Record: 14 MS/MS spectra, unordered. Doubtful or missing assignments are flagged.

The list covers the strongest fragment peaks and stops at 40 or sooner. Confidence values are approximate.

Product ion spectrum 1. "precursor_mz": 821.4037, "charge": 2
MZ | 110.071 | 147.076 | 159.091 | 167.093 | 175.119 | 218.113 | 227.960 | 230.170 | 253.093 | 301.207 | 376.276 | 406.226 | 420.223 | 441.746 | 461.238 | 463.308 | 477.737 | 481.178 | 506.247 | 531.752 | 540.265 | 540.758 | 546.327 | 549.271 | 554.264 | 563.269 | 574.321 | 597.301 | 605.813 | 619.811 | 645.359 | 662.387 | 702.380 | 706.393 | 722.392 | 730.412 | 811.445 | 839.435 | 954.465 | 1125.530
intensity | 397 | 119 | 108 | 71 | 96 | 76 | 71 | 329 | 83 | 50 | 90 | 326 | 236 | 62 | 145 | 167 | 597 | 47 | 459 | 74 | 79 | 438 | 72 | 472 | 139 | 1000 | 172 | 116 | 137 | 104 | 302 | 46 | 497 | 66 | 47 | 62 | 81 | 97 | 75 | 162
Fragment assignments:
| m/z | ion |
|---|---|
| 563.27 | b9++ |
| 477.74 | b7++ |
| 702.38 | b5 |
| 506.25 | b8++ |
| 110.07 | immonium H |
| 230.17 | intact tag |
| 645.36 | b4 |
| 420.22 | b6++ |
| 574.32 | b3 |
| 1125.53 | b9 |
| 461.24 | b2 |
| 554.26 | b9-H2O++ |
| 147.08 | y1 |
| 159.09 | immonium W |
| 619.81 | b10++ |
| 839.44 | b6 |
| 253.09 | internal HD |
| 811.45 | a6 |
| 218.11 | y2 |
| 954.47 | b7 |
| 546.33 | a3 |
| 301.21 | b1 |
Sequence: [+229.1629]-AC[+57.0215]IAGHDGNIWAQ
Certainty: 99%
PTMs: a TMT 6/10/11-plex tag on the N-terminus and carbamidomethylation on C2
Intensity explained: 68%
Bonds covered: 12 of 12
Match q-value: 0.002
Taxon: Drosophila melanogaster
Neutral mass: 1640.793 Da

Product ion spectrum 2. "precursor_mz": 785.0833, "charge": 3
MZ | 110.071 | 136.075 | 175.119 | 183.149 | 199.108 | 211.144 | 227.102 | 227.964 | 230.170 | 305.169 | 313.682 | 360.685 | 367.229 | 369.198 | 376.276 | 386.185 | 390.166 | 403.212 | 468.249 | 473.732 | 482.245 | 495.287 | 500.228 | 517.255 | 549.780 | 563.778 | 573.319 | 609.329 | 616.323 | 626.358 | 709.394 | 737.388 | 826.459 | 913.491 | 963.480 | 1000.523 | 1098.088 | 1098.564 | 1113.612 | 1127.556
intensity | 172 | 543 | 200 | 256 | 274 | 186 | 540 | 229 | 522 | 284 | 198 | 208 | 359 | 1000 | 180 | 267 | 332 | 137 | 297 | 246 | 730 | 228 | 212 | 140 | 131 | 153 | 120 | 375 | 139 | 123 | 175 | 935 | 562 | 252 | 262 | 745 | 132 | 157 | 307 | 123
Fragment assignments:
| m/z | ion |
|---|---|
| 369.20 | b4++ |
| 737.39 | b4 |
| 1000.52 | y9 |
| 482.25 | b6++ |
| 826.46 | y7 |
| 136.08 | immonium Y |
| 227.10 | internal PE |
| 230.17 | intact tag |
| 609.33 | b3 |
| 367.23 | b1 |
| 390.17 | internal PEY |
| 1113.61 | y10 |
| 305.17 | b3++ |
| 199.11 | internal PE-CO |
| 386.19 | y3-NH3 |
| 963.48 | b6 |
| 183.15 | internal PI-CO |
| 913.49 | y8 |
| 473.73 | b6-NH3++ |
| 495.29 | b2 |
| 500.23 | y4-NH3 |
| 360.69 | b4-NH3++ |
| 175.12 | y1 |
| 211.14 | internal PI |
| 709.39 | a4 |
| 110.07 | immonium H |
| 563.78 | b7++ |
| 517.26 | y4 |
| 616.32 | y5 |
| 403.21 | y3 |
Sequence: [+229.1629]-HQNQPEYIISSPIVNPMR at M+1
Certainty: 99%
PTMs: a TMT 6/10/11-plex tag on the N-terminus
Intensity explained: 86%
Bonds covered: 14 of 17
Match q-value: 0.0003
Taxon: Drosophila melanogaster
Neutral mass: 2352.228 Da (M+1 peak)

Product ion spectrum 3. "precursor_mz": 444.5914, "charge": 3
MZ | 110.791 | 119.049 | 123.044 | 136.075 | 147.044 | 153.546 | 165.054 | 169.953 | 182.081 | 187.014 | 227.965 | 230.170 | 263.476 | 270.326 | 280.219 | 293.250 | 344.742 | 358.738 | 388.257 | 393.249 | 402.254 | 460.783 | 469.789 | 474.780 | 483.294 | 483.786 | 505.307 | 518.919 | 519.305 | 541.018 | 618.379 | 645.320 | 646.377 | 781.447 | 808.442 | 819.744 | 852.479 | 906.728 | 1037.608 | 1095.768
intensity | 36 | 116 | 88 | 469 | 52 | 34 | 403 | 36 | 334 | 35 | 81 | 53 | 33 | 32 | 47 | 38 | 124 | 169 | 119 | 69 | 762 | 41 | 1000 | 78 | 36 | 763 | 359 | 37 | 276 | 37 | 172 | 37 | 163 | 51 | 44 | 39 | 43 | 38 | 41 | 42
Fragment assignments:
| m/z | ion |
|---|---|
| 483.79 | b4++ |
| 402.25 | b3++ |
| 136.08 | immonium Y |
| 182.08 | y1 |
| 519.31 | b5++ |
| 358.74 | b2++ |
| 474.78 | b4-H2O++ |
| 393.25 | b3-H2O++ |
| 230.17 | intact tag |
| 1037.61 | b5 |
Sequence: [+229.1629]-K[+229.1629]ESYAIY
Certainty: 98%
PTMs: a TMT 6/10/11-plex tag on the N-terminus and a TMT 6/10/11-plex tag on K1
Intensity explained: 47%
Bonds covered: 5 of 6
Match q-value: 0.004
Taxon: Drosophila melanogaster
Neutral mass: 1330.752 Da

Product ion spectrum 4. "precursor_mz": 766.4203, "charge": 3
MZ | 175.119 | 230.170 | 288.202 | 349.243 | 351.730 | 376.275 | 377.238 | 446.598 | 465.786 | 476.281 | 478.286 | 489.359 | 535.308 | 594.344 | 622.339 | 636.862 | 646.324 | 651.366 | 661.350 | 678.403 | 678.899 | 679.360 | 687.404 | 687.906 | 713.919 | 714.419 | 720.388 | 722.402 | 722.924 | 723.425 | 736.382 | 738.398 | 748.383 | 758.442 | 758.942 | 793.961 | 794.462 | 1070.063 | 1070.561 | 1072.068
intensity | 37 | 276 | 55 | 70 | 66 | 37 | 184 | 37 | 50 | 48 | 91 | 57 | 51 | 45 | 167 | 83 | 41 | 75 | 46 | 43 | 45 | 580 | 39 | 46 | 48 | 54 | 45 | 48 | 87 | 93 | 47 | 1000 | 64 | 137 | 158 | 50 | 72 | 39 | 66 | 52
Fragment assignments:
| m/z | ion |
|---|---|
| 230.17 | intact tag |
| 489.36 | y2 |
| 646.32 | b4 |
| 376.28 | y1 |
Sequence: [+229.1629]-SAEEIEEFGK[+229.1629]DDLK[+229.1629]
Certainty: 60%
Lower-ranked matches: other (prob. 40%)
Neutral mass: 2296.239 Da

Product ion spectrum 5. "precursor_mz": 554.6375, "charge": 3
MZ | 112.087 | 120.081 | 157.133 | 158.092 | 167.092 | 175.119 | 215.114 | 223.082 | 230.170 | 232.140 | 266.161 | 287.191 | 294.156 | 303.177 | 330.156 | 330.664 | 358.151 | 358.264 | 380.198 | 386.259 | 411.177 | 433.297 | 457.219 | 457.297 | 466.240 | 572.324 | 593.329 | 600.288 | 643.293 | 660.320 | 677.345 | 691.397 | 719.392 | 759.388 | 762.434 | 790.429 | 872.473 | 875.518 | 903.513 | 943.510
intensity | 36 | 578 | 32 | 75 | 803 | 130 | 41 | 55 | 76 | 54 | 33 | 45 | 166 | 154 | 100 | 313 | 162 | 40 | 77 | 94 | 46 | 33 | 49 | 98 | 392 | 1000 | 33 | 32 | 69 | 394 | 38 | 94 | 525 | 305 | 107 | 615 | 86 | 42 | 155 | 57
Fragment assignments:
| m/z | ion |
|---|---|
| 572.32 | b4 |
| 790.43 | b6 |
| 120.08 | immonium F |
| 719.39 | b5 |
| 660.32 | y5 |
| 466.24 | y4 |
| 330.66 | y5++ |
| 759.39 | y6 |
| 294.16 | internal VH[+57.0215] |
| 358.15 | internal H[+57.0215]Y |
| 903.51 | b7 |
| 303.18 | y3 |
| 175.12 | y1 |
| 762.43 | a6 |
| 330.16 | internal H[+57.0215]Y-CO |
| 457.30 | b3 |
| 691.40 | a5 |
| 386.26 | b2 |
| 872.47 | y7 |
| 380.20 | y6++ |
| 230.17 | intact tag |
| 158.09 | y1-NH3 |
| 643.29 | y5-NH3 |
| 943.51 | y8 |
| 232.14 | y2 |
| 457.22 | internal VH[+57.0215]Y |
| 287.19 | b1 |
| 875.52 | a7 |
| 215.11 | y2-NH3 |
| 358.26 | a2 |
| 112.09 | immonium R-NH3 |
| 266.16 | internal VH[+57.0215]-CO |
Sequence: [+229.1629]-GVADFAIVH[+57.0215]YAGR
Certainty: 90%
PTMs: a TMT 6/10/11-plex tag on the N-terminus and carbamidomethylation on H9
Intensity explained: 85%
Bonds covered: 12 of 12
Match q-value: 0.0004
Neutral mass: 1660.891 Da

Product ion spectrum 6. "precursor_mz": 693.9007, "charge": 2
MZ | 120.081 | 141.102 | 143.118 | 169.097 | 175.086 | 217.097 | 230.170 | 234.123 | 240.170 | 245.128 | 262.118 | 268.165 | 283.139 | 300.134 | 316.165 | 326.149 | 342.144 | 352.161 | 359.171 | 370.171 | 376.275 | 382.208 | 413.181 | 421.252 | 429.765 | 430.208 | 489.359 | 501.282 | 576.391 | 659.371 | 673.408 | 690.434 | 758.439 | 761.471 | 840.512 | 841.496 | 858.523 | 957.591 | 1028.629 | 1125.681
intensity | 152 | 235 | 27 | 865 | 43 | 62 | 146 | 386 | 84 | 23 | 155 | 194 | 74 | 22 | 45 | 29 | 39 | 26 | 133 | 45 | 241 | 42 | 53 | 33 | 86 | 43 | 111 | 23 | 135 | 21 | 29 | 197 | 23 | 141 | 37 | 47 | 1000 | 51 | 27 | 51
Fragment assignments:
| m/z | ion |
|---|---|
| 858.52 | y6 |
| 169.10 | internal PA |
| 234.12 | a2 |
| 376.28 | y1 |
| 141.10 | internal PA-CO |
| 690.43 | y4 |
| 268.17 | internal PAV |
| 262.12 | b2 |
| 120.08 | immonium F |
| 230.17 | intact tag |
| 761.47 | y5 |
| 576.39 | y3 |
| 359.17 | b3 |
| 489.36 | y2 |
| 429.77 | y6++ |
| 283.14 | internal PAN |
| 413.18 | b4-NH3 |
| 1125.68 | y9 |
| 957.59 | y7 |
| 841.50 | y6-NH3 |
| 316.17 | internal FPA |
| 370.17 | internal PANS |
| 430.21 | b4 |
| 382.21 | internal VPAN |
| 342.14 | b3-NH3 |
| 840.51 | y6-H2O |
| 421.25 | y6-NH3++ |
| 673.41 | y4-NH3 |
| 1028.63 | y8 |
| 245.13 | internal FP |
Sequence: NFPAVPANSLK[+229.1629]
Certainty: 99%
PTMs: a TMT 6/10/11-plex tag on K11
Intensity explained: 93%
Bonds covered: 9 of 10
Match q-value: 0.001
Neutral mass: 1385.787 Da

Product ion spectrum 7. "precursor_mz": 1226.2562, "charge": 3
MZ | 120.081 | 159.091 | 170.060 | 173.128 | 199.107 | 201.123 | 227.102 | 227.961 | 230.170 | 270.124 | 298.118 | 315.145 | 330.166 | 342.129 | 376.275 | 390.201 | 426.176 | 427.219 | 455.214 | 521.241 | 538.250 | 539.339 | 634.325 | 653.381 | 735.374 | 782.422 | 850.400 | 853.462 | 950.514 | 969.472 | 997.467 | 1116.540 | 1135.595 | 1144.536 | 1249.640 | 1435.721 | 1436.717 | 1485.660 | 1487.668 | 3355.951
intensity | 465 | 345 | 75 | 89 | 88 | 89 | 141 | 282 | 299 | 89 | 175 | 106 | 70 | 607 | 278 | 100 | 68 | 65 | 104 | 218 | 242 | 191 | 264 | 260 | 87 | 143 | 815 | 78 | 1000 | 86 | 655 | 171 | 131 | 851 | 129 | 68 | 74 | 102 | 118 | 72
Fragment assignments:
| m/z | ion |
|---|---|
| 950.51 | y6 |
| 1144.54 | b7 |
| 850.40 | b5 |
| 997.47 | b6 |
| 342.13 | internal PED |
| 120.08 | immonium F |
| 159.09 | immonium W |
| 230.17 | intact tag |
| 376.28 | y1 |
| 634.33 | b3 |
| 653.38 | y3 |
| 521.24 | b2 |
| 539.34 | y2 |
| 1116.54 | a7 |
| 782.42 | y4 |
| 227.10 | internal PE |
| 1135.60 | y8 |
| 1249.64 | y9 |
| 315.15 | internal WQ |
| 455.21 | internal PEDI |
| 1485.66 | b10 |
| 390.20 | b1 |
| 173.13 | internal TV-CO |
| 201.12 | internal TV |
| 199.11 | internal PE-CO |
| 735.37 | b4 |
| 969.47 | a6 |
| 853.46 | y5 |
| 1436.72 | y10 isotope |
| 330.17 | internal ITD |
| 1435.72 | y10 |
Sequence: [+229.1629]-C[+57.0215]MITDFFPEDITVEWQWNGQPAENYK[+229.1629]
Certainty: 99%
PTMs: a TMT 6/10/11-plex tag on the N-terminus, carbamidomethylation on C1 and a TMT 6/10/11-plex tag on K26
Intensity explained: 87%
Bonds covered: 17 of 25
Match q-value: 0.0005
Neutral mass: 3675.747 Da

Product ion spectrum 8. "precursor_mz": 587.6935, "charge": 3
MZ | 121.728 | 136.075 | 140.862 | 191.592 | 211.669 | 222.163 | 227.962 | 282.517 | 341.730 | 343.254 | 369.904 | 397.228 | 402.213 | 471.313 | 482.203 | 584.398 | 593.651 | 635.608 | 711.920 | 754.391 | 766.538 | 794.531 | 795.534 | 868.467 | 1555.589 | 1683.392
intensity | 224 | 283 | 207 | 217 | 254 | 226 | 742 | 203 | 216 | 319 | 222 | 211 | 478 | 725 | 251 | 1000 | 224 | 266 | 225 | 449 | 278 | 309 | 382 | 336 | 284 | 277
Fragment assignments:
| m/z | ion |
|---|---|
| 584.40 | b3 |
| 471.31 | b2 |
| 402.21 | y3-NH3 |
| 754.39 | y6 |
| 795.53 | b5 isotope |
| 343.25 | b1 |
| 794.53 | b5 |
| 136.08 | immonium Y |
| 766.54 | a5 |
Sequence: [+229.1629]-LQLPIVLATYPFR at M+1
Certainty: 85%
Lower-ranked matches: other (prob. 15%)
PTMs: a TMT 6/10/11-plex tag on the N-terminus
Intensity explained: 48%
Bonds covered: 5 of 12
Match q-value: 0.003
Taxon: Drosophila melanogaster
Neutral mass: 1760.059 Da (M+1 peak)

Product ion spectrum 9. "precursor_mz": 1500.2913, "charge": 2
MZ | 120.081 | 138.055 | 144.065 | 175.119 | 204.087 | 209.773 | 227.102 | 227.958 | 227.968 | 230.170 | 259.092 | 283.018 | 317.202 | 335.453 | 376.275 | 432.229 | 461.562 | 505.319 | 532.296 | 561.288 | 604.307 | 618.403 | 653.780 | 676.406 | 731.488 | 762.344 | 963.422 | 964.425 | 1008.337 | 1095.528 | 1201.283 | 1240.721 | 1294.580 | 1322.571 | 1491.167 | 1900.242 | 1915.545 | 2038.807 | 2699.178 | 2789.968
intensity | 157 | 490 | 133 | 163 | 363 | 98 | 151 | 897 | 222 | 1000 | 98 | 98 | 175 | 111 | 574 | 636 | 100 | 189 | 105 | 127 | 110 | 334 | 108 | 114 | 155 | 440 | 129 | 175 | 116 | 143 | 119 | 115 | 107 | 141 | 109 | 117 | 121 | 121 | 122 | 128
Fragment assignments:
| m/z | ion |
|---|---|
| 230.17 | intact tag |
| 432.23 | b2 |
| 376.28 | y1 |
| 762.34 | b5 |
| 618.40 | y3 |
| 505.32 | y2 |
| 964.43 | b7 isotope |
| 317.20 | b1 |
| 120.08 | immonium F |
| 731.49 | y4 |
| 963.42 | b7 |
| 532.30 | a3 |
Sequence: [+229.1629]-SDQSDSNTEQLTFSGLQSLILEK[+229.1629] at M+1
Certainty: 80%
Lower-ranked matches: [+229.1629]-SDQSDSNTEQ[+0.9840]LTFSGLQSLILEK[+229.1629] (prob. 10%)
Taxon: Drosophila melanogaster
Neutral mass: 2998.568 Da (M+1 peak)

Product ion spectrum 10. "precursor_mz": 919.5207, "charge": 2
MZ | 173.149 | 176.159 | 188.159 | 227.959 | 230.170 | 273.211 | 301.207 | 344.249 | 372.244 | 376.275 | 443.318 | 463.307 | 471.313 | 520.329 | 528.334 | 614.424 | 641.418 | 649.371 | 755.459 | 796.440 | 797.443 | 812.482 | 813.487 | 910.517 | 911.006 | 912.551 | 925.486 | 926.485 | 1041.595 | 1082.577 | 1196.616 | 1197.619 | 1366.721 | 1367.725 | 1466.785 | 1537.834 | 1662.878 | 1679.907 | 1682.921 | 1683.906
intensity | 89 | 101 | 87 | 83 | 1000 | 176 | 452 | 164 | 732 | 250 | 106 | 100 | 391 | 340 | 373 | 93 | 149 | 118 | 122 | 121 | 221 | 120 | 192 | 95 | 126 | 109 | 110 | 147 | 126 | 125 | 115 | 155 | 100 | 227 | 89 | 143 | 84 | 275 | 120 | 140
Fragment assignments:
| m/z | ion |
|---|---|
| 230.17 | intact tag |
| 372.24 | b2 |
| 301.21 | b1 |
| 471.31 | b3 |
| 528.33 | b4 |
| 520.33 | y3 |
| 376.28 | y1 |
| 797.44 | y5 isotope |
| 813.49 | b7 isotope |
| 273.21 | a1 |
| 344.25 | a2 |
| 641.42 | b5 |
| 926.49 | y6 isotope |
| 755.46 | b6 |
| 796.44 | y5 |
| 812.48 | b7 |
| 649.37 | y4 |
| 925.49 | y6 |
| 443.32 | a3 |
| 463.31 | y2 |
Sequence: [+229.1629]-AAVGLNGVEFEGSK[+229.1629] at M+2
Certainty: 99%
PTMs: a TMT 6/10/11-plex tag on the N-terminus and a TMT 6/10/11-plex tag on K14
Intensity explained: 68%
Bonds covered: 13 of 13
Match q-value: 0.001
Taxon: Drosophila melanogaster
Neutral mass: 1837.027 Da (M+2 peak)

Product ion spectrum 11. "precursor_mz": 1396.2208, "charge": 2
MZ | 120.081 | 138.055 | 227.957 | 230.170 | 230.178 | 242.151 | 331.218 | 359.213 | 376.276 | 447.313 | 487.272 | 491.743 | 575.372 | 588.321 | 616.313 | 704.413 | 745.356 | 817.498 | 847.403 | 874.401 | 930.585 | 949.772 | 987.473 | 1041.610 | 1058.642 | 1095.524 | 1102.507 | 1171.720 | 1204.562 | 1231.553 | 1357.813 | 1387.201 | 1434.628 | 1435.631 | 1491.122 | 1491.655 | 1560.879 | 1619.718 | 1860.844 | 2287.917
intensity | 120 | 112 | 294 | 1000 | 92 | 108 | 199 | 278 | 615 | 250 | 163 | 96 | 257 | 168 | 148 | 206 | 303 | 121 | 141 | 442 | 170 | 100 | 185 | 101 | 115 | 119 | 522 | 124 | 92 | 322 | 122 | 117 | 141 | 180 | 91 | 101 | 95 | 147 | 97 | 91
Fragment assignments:
| m/z | ion |
|---|---|
| 230.17 | intact tag |
| 376.28 | y1 |
| 1102.51 | b7 |
| 874.40 | b5 |
| 1231.55 | b8 |
| 745.36 | b4 |
| 359.21 | b1 |
| 575.37 | y3 |
| 447.31 | y2 |
| 704.41 | y4 |
| 331.22 | a1 |
| 930.59 | y6 |
| 588.32 | a3 |
| 487.27 | b2 |
| 616.31 | b3 |
| 1171.72 | y8 |
| 817.50 | y5 |
| 1058.64 | y7 |
| 242.15 | internal QI |
| 1041.61 | y7-NH3 |
Sequence: [+229.1629]-EQEEELDEMAGQIQLLEQAK[+229.1629] at M+2
Certainty: 90%
Lower-ranked matches: [+229.1629]-EQEEELDEMAGQ[+0.9840]IQLLEQAK[+229.1629] at M+1 (prob. 5%)
PTMs: a TMT 6/10/11-plex tag on the N-terminus and a TMT 6/10/11-plex tag on K20
Intensity explained: 69%
Bonds covered: 15 of 19
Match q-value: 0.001
Taxon: Drosophila melanogaster
Neutral mass: 2790.427 Da (M+2 peak)

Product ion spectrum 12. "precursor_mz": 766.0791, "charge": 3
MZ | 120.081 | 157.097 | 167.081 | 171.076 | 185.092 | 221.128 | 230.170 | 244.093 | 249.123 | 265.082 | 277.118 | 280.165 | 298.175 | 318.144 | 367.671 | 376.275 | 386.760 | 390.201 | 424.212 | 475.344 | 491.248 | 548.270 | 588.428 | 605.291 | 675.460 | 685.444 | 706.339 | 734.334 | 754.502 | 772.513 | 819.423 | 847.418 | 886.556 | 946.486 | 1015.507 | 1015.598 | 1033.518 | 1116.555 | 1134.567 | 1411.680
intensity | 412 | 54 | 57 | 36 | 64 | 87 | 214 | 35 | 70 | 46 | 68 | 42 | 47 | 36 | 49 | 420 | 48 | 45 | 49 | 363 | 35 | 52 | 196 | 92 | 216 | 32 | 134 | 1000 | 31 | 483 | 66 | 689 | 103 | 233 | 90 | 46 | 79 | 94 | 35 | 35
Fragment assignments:
| m/z | ion |
|---|---|
| 734.33 | b5 |
| 847.42 | b6 |
| 772.51 | y5 |
| 376.28 | y1 |
| 120.08 | immonium F |
| 475.34 | y2 |
| 946.49 | b7 |
| 675.46 | y4 |
| 230.17 | intact tag |
| 588.43 | y3 |
| 706.34 | a5 |
| 886.56 | y6 |
| 1116.56 | b9-H2O |
| 605.29 | b4 |
| 1015.51 | b8-H2O |
| 221.13 | internal TF-CO |
| 1033.52 | b8 |
| 249.12 | internal TF |
| 277.12 | internal FE |
| 819.42 | a6 |
| 185.09 | internal PS |
| 167.08 | internal PS-H2O |
| 157.10 | internal PS-CO |
| 548.27 | b3 |
| 386.76 | y5++ |
| 298.18 | internal PSL |
| 1015.60 | y7 |
| 390.20 | b1 |
| 280.17 | internal PSL-H2O |
| 244.09 | internal EN |
| 491.25 | b2 |
| 1134.57 | b9 |
| 754.50 | y5-H2O |
Sequence: [+229.1629]-C[+57.0215]TGGEIVSTFENPSLVK[+229.1629]
Certainty: 99%
PTMs: a TMT 6/10/11-plex tag on the N-terminus, carbamidomethylation on C1 and a TMT 6/10/11-plex tag on K17
Intensity explained: 95%
Bonds covered: 16 of 16
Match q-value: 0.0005
Taxon: Drosophila melanogaster
Neutral mass: 2295.215 Da

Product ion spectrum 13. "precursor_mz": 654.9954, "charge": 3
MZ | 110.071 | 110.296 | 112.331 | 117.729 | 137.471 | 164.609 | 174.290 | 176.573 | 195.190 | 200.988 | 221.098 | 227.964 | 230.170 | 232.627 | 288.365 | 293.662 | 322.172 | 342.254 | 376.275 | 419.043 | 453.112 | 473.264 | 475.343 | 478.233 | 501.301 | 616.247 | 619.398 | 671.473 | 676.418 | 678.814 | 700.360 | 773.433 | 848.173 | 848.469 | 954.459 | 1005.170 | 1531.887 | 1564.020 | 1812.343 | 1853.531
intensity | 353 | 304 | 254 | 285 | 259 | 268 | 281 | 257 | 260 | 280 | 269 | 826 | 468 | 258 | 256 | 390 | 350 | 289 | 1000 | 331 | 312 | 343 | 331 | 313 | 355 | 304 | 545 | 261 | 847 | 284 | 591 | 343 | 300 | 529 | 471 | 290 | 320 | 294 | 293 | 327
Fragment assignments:
| m/z | ion |
|---|---|
| 376.28 | y1 |
| 676.42 | y5 |
| 700.36 | b7 |
| 619.40 | y4 |
| 848.47 | y7 |
| 954.46 | b11-CH4SO |
| 230.17 | intact tag |
| 773.43 | y6-H2O |
| 473.26 | y8++ |
| 475.34 | y2 |
Sequence: [+229.1629]-GGGQGGGM[+15.9949]GGGPGN[+0.9840]GSGVK[+229.1629]
Certainty: 75%
Lower-ranked matches: other (prob. 25%)
Neutral mass: 1961.964 Da

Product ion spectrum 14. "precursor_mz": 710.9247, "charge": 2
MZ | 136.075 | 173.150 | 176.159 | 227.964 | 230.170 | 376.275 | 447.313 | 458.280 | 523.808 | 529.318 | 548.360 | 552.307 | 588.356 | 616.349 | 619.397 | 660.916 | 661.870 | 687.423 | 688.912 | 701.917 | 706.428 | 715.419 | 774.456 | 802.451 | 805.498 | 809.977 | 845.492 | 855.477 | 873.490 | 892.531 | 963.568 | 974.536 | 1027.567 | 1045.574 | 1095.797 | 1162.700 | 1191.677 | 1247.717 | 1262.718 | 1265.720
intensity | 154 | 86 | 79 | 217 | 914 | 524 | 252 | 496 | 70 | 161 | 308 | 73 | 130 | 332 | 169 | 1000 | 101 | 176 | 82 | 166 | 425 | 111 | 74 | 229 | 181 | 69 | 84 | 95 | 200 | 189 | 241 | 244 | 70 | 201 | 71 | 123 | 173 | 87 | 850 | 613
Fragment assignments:
| m/z | ion |
|---|---|
| 230.17 | intact tag |
| 376.28 | y1 |
| 458.28 | b1 |
| 706.43 | y5 |
| 616.35 | b3 |
| 548.36 | y3 |
| 447.31 | y2 |
| 974.54 | b7 |
| 963.57 | y8 |
| 802.45 | b5 |
| 1045.57 | b8 |
| 873.49 | b6 |
| 892.53 | y7 |
| 805.50 | y6 |
| 687.42 | a4 |
| 619.40 | y4 |
| 701.92 | parent-H2O++ |
| 529.32 | b2 |
| 588.36 | a3 |
| 715.42 | b4 |
| 855.48 | b6-H2O |
| 845.49 | a6 |
| 774.46 | a5 |
| 1027.57 | b8-H2O |
Sequence: [+229.1629]-K[+100.0160]ASVSATAK[+229.1629]
Certainty: 90%
PTMs: a TMT 6/10/11-plex tag on the N-terminus, succinylation on K1 and a TMT 6/10/11-plex tag on K9
Intensity explained: 61%
Bonds covered: 8 of 8
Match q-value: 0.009
Neutral mass: 1419.835 Da

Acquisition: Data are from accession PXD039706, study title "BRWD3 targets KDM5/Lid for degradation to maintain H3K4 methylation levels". The analysed material came from Drosophila melanogaster. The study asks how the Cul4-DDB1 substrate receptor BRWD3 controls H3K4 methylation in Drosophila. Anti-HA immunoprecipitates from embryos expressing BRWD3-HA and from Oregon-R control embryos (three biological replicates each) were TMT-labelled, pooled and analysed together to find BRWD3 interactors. Sample details: material: embryos; time: 18-24 h after egg laying; extract: anti-HA immunoprecipitation; mixed conditions: BRWD3-HA IP and Oregon-R control IP, 3 replicates each. Proteins were digested with trypsin. For these measurements the instrument was Orbitrap Fusion and fragmentation was done by HCD.